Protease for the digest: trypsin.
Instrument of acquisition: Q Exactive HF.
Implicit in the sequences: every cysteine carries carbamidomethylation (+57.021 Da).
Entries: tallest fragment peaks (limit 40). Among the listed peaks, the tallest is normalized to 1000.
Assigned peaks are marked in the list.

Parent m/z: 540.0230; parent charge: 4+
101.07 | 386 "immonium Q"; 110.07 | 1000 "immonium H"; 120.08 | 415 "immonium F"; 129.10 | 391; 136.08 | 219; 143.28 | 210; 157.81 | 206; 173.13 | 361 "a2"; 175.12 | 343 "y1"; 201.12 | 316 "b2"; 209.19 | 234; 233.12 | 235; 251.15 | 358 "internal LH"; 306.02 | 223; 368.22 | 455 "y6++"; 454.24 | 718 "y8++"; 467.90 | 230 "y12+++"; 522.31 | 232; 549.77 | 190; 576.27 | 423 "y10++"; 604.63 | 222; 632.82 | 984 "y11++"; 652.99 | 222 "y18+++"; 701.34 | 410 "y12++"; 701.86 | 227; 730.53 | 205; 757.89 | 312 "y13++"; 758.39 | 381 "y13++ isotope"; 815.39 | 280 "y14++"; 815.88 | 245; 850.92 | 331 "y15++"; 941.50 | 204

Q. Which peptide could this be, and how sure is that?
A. LSGAQADLHIEDGDSIRFGR
Confidence: high, 99%

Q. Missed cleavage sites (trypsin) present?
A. The number of missed sites is 1: after R17.

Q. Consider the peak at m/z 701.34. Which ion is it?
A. m/z 701.34 = y12++; the last 12 residues (HIEDGDSIRFGR), charge 2+.

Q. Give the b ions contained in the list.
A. b2.